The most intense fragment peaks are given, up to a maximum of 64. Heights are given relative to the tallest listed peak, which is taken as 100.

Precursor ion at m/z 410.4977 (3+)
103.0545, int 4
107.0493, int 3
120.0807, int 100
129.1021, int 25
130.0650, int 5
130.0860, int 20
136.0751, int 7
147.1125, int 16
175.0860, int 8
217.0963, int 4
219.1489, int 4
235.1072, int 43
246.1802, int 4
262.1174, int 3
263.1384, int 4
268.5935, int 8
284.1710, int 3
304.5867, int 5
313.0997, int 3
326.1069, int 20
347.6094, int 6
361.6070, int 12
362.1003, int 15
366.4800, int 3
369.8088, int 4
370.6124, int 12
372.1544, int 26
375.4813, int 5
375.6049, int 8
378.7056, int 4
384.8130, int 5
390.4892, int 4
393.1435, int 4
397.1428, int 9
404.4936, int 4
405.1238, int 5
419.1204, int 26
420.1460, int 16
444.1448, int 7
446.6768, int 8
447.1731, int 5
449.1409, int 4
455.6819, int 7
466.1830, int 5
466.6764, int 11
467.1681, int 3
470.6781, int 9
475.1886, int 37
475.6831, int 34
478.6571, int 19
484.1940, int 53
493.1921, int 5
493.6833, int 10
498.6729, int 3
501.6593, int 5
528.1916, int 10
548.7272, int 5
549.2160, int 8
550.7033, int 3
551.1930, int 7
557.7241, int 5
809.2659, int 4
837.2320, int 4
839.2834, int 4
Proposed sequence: DFGSYDNFVK and a calcium ion in place of two protons (+37.947 Da), position not fixed by the fragments
Reliability: fairly high
Next best: none in contention
Measured neutral mass: 1228.471 Da
Assigned peaks: immonium F = 120.0807 | y8 2+ = 484.1940 | a2 = 235.1072 | y8-H2O 2+ = 475.1886 | y8-NH3 2+ = 475.6831 | y9 3+ = 372.1544 | y1-H2O = 129.1021 | y1-NH3 = 130.0860 | y1 = 147.1125 | y9-NH3 2+ = 549.2160 | y7-H2O 2+ = 446.6768 | immonium Y = 136.0751 | y7 2+ = 455.6819 | y7-NH3 2+ = 447.1731 | y9 2+ = 557.7241 | y9-H2O 2+ = 548.7272 | y2 = 246.1802 | p-H2O 3+ = 404.4936 | b7 = 837.2320 | internal-NF = 262.1174

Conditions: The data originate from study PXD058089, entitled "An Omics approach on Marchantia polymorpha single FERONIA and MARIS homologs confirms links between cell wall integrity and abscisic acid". The analysed material came from Marchantia polymorpha. Digested with trypsin. Spectra from Q Exactive Plus, fragmentation method HCD.